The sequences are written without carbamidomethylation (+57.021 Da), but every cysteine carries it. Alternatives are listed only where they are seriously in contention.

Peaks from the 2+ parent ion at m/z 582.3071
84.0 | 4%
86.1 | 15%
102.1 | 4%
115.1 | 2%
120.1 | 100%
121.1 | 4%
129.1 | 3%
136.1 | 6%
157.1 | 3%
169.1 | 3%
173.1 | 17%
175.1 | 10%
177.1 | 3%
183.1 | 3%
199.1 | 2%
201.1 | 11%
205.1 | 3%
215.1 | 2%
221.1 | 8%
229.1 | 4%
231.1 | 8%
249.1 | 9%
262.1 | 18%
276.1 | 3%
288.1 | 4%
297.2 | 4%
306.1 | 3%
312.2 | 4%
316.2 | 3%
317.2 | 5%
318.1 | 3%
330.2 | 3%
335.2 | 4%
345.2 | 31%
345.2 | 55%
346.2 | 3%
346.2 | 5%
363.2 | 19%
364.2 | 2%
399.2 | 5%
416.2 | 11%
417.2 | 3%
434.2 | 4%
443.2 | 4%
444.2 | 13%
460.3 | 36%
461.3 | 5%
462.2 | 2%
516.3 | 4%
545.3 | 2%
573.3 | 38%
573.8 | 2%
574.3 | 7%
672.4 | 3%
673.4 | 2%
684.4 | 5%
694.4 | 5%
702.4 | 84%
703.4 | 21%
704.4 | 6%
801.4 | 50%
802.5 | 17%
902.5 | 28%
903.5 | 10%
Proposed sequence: M[+15.9949]QSNILVTGGK
Reliability: 0.80
Measured neutral mass: 1162.600 Da
Annotation: {"120.1": "a1+", "801.4": "y8+", "573.3": "parent-H2O++", "460.3": "b4-NH3+", "345.2": "b3-H2O+", "703.4": "b6+", "363.2": "b3+", "802.5": "b7+", "86.1": "imm L/I", "444.2": "y5-NH3+", "903.5": "b8+", "231.1": "y5++", "704.4": "b6+ iso1", "335.2": "a3+", "443.2": "y5-H2O+", "129.1": "y1-H2O+", "276.1": "b2+", "364.2": "b3+ iso1"}

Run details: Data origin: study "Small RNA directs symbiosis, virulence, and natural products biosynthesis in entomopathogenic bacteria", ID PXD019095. Sample origin: Photorhabdus laumondii. The proteins underwent trypsin digestion. Instrument | Q Exactive. Expect fragment mass errors of up to 0.5 m/z.